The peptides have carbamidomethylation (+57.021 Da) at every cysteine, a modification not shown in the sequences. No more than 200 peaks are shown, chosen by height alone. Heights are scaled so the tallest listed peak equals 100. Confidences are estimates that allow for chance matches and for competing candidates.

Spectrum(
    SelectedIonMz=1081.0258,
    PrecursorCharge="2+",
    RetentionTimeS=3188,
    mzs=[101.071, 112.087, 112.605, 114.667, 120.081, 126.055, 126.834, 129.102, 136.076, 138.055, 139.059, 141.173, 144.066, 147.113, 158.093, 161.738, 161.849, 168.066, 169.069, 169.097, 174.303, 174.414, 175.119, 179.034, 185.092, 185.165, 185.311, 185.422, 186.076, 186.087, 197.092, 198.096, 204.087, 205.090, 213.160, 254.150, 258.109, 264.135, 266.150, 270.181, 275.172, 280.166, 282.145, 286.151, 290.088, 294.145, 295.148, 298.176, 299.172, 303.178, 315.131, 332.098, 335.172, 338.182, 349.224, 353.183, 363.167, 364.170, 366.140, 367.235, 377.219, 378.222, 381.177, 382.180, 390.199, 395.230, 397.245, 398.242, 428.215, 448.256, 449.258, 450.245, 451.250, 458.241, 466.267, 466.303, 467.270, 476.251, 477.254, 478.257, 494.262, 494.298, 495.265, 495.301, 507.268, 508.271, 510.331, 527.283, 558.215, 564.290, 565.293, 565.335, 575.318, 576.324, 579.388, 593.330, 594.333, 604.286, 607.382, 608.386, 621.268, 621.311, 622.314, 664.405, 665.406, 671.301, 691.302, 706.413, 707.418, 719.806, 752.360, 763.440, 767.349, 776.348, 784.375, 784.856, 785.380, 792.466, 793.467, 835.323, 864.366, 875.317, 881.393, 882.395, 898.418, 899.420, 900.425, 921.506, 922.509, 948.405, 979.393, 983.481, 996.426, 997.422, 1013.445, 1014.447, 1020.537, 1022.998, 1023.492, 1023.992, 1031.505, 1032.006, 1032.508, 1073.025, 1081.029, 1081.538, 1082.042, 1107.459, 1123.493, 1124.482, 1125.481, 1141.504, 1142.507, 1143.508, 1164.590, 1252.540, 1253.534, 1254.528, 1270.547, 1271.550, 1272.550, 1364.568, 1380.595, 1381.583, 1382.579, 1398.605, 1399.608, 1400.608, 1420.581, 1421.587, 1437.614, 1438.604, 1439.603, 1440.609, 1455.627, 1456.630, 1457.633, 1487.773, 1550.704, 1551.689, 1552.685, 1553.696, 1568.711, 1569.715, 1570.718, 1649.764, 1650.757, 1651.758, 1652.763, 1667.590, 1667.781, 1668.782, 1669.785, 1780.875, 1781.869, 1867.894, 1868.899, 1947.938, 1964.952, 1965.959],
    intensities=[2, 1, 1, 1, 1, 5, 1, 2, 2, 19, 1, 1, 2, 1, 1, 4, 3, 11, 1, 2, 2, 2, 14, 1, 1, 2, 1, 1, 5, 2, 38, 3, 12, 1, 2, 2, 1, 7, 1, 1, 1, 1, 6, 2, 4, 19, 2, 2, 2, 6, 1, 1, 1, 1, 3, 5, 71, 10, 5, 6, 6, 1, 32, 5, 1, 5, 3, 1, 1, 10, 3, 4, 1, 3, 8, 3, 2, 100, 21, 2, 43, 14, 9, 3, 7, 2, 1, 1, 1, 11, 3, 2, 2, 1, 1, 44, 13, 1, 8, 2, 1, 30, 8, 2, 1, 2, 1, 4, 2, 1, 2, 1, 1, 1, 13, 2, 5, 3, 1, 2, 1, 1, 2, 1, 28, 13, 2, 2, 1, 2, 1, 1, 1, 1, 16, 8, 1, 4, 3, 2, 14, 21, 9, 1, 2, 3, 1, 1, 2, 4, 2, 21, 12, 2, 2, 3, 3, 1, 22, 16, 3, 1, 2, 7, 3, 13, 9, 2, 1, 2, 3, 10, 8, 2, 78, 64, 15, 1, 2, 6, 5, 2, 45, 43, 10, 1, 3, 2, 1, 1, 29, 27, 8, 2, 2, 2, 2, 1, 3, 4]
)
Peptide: (+27.99)-APPSIVLGQEQDNYGGGFQR
How sure: highly likely, 90%
Mods: formylation on the N-terminus
Formula: C94H141N27O32
Error: +6.2 ppm
Bond coverage: 19 of 19
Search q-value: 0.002
Source protein: Serum amyloid P-component (Apcs, P12246)
Neutral mass: 2160.037 Da
Peak assignments: 476.251 b5-H2O, 1455.627 y13, 363.167 b4-H2O, 1456.630 y13 isotope, 1568.711 y14, 593.330 b6, 1569.715 y14 isotope, 494.262 b5, 197.092 b2, 381.177 b4, 621.311 y6, 1667.781 y15, 898.418 y8, 1668.782 y15 isotope, 1270.547 y11, 1032.006 y19^2 isotope, 1141.504 y10, 477.254 b5-H2O isotope, 294.145 b3, 1013.445 y9, 1271.550 y11 isotope, 1457.633 y13 2nd isotope, 494.298 PPSIV internal, 1031.505 y19^2, 175.119 y1, 1398.605 y12, 784.375 y7, 594.333 b6 isotope, 899.420 y8 isotope, 1142.507 y10 isotope, 564.290 y5, 1570.718 y14 2nd isotope, 1438.604 y13-NH3, 364.170 b4-H2O isotope, 1399.608 y12 isotope, 1032.508 y19^2 2nd isotope, 495.265 b5 isotope, 1669.785 y15 2nd isotope, 622.314 y6 isotope, 1439.603 y13-NH3 isotope, 607.382 PPSIVL internal, 1014.447 y9 isotope, 466.267 a5, 264.135 PPS-H2O internal, 507.268 y4, 1381.583 y12-NH3, 303.178 y2, 282.145 PPS internal, 1551.689 y14-NH3, 785.380 y7 isotope, 395.230 PPSI internal, 353.183 a4, 382.180 b4 isotope, 1552.685 y14-NH3 isotope, 1022.998 y19-NH3^2, 1124.482 y10-NH3, 1965.959 y18 isotope, 706.413 b7, 450.245 y3, 1023.492 y19-NH3^2 isotope, 397.245 PSIV internal, 1650.757 y15-NH3, 198.096 b2 isotope, 1437.614 y13-H2O, 1382.579 y12-NH3 isotope, 495.301 PPSIV internal isotope, 1253.534 y11-H2O isotope, 565.293 y5 isotope, 1272.550 y11 2nd isotope, 1252.540 y11-H2O, 1964.952 y18, 608.386 PPSIVL internal isotope, 1400.608 y12 2nd isotope, 575.318 b6-H2O, 101.071 immonium Q, 1780.875 y16, 1380.595 y12-H2O, 1651.758 y15-NH3 isotope, 186.087 GQ internal, 467.270 a5 isotope, 136.076 immonium Y, 881.393 y8-NH3, 1143.508 y10 2nd isotope, 185.165 IV-CO internal, 1781.869 y16 isotope, 508.271 y4 isotope, 478.257 b5-H2O 2nd isotope, 169.097 a2, 1868.899 y17 isotope, 900.425 y8 2nd isotope, 295.148 b3 isotope, 286.151 y2-NH3, 213.160 IV internal, 565.335 a6, 707.418 b7 isotope, 298.176 PSI internal, 784.856 y14^2, 1553.696 y14-NH3 2nd isotope, 1125.481 y10-NH3 isotope, 299.172 LGQ internal, 1550.704 y14-H2O, 1440.609 y13-NH3 2nd isotope, 1023.992 y19-NH3^2 2nd isotope, 1123.493 y10-H2O, 1867.894 y17, 1254.528 y11-H2O 2nd isotope, 996.426 y9-NH3, 270.181 VLG internal, 280.166 PSI-H2O internal, 266.150 a3, 510.331 PSIVL internal, 112.087 immonium R-NH3, 428.215 LGQE internal, 258.109 QE internal, 185.092 PS internal, 604.286 y6-NH3, 767.349 y7-NH3, 451.250 y3 isotope, 120.081 immonium F, 719.806 y13-NH3^2, 1649.764 y15-H2O, 1020.537 b10, 1652.763 y15-NH3 2nd isotope, 997.422 y9-NH3 isotope, 398.242 VLGQ internal, 158.093 y1-NH3, 763.440 b8, 882.395 y8-NH3 isotope, 1947.938 y18-NH3, 776.348 y14-NH3^2, 315.131 GQE internal, 576.324 b6-H2O isotope

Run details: The specimen is from Mus musculus. Recorded for this sample: material: blood plasma. The digesting enzyme was trypsin. Precursor fragmentation: HCD.